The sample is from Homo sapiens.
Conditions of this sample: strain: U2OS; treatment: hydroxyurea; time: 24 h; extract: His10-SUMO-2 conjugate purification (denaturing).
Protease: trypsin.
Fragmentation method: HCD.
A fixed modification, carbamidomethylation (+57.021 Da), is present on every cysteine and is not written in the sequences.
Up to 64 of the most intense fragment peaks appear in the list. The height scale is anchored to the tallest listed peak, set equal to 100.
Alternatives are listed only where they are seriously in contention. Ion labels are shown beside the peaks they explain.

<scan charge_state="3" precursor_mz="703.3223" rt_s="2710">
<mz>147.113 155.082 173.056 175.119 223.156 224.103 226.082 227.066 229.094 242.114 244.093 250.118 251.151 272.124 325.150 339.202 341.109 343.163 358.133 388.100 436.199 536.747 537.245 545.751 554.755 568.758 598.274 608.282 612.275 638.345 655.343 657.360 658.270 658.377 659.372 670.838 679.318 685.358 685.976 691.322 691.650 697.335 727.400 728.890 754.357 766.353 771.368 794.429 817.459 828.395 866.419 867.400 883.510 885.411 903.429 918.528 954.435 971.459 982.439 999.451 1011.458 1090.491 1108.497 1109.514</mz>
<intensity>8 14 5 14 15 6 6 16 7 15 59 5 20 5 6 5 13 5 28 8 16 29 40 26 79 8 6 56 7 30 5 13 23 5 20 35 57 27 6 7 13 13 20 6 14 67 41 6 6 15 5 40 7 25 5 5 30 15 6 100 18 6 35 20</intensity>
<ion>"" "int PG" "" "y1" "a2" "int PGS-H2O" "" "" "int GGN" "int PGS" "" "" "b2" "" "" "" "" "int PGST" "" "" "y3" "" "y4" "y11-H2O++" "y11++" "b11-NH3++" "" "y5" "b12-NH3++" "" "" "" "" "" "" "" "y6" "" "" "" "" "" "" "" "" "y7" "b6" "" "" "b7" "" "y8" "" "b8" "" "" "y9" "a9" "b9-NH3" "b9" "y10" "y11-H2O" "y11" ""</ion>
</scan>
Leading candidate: HIYDELGGNPGSTSAATCTR selected as M+1
ID confidence: high
Modified residues: only the fixed ones
Chemical formula: C86H135N27O33S
Explained intensity: 62%
Backbone bonds with an ion: 14 of 19
Protein: AT-rich interactive domain-containing protein 5B (ARID5B, Q14865)
Position in protein: 376-395
Organism: Homo sapiens
Order taken from the database: H1-I2, Y3-L6, C18-T19